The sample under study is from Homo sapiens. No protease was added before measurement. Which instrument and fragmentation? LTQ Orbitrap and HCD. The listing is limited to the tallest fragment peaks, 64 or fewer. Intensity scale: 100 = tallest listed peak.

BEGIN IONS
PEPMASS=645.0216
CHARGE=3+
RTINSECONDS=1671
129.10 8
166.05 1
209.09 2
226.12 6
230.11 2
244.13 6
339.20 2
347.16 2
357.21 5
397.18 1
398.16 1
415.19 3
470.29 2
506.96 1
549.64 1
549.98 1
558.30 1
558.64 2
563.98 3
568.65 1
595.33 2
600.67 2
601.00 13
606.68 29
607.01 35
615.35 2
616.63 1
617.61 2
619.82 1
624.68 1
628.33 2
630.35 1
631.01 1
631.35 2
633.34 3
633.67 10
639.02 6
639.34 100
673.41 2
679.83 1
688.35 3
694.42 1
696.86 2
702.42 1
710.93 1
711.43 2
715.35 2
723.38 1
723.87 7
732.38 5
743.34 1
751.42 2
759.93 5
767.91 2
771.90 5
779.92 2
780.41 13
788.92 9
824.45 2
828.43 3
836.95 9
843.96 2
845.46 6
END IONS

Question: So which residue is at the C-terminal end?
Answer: Residue: asparagine (N).

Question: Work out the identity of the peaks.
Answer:
* 226.12 = b(2)-H2O
* 230.11 = y(2)
* 244.13 = b(2)
* 339.20 = b(3)-H2O
* 357.21 = b(3)
* 397.18 = y(4)-H2O
* 398.16 = y(4)-NH3
* 415.19 = y(4)
* 470.29 = b(4)
* 563.98 = y(15)(3+)
* 606.68 = y(16)(3+)
* 607.01 = y(16)(3+) isotope
* 619.82 = y(11)-NH3(2+)
* 628.33 = y(11)(2+)
* 639.02 = prec-H2O(3+)
* 639.34 = prec-NH3(3+)
* 688.35 = y(12)-NH3(2+)
* 696.86 = y(12)(2+)
* 702.42 = b(12)(2+)
* 723.38 = y(13)-H2O(2+)
* 723.87 = y(13)-NH3(2+)
* 732.38 = y(13)(2+)
* 743.34 = y(7)
* 751.42 = b(13)-NH3(2+)
* 759.93 = b(13)(2+)
* 779.92 = y(14)-H2O(2+)
* 780.41 = y(14)-NH3(2+)
* 788.92 = y(14)(2+)
* 836.95 = y(15)-NH3(2+)
* 843.96 = b(15)-NH3(2+)
* 845.46 = y(15)(2+)

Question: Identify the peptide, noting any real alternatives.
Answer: DKILAHSRIRGRDQGPN
Match probability: 0.99